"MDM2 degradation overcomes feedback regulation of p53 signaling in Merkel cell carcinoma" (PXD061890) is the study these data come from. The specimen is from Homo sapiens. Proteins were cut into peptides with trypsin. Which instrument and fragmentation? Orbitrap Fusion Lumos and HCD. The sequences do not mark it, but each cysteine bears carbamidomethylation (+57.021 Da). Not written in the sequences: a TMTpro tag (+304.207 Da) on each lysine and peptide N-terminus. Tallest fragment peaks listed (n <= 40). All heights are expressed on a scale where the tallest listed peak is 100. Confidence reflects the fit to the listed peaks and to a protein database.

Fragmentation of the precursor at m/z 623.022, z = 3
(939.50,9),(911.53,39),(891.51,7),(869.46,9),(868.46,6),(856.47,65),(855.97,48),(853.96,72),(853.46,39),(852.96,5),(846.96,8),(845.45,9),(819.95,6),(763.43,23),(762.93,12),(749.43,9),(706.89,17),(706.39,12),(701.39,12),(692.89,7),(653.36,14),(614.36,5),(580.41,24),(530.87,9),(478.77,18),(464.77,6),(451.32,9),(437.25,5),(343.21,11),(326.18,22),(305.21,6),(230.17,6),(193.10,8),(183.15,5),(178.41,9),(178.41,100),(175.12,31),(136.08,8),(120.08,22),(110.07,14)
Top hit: SFGGFRPLSSALPAR
Assignment confidence: 99%
Other contenders: none
Modified residues: only the fixed ones; Elemental formula: C79[13C]7H136N22[15N]2O22; Intensity explained: 31%; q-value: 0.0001; Protein match: Zinc finger protein 219 (ZNF219, Q9P2Y4); Position in protein: 403-417; Measured neutral mass: 1866.044 Da; Order not shown by the fragments: S1-G4, F5-R6, P7-L8, S10-A11, P13-A14
Ions assigned: 120.08 is immonium F, 175.12 is y1, 305.21 is whole tag, 326.18 is y3-NH3, 343.21 is y3, 478.77 is b6^2, 614.36 is y6, 653.36 is b4, 701.39 is y7, 706.39 is b11^2, 706.89 is b11^2 13C, 762.93 is b12^2, 911.53 is y9, 939.50 is b6-NH3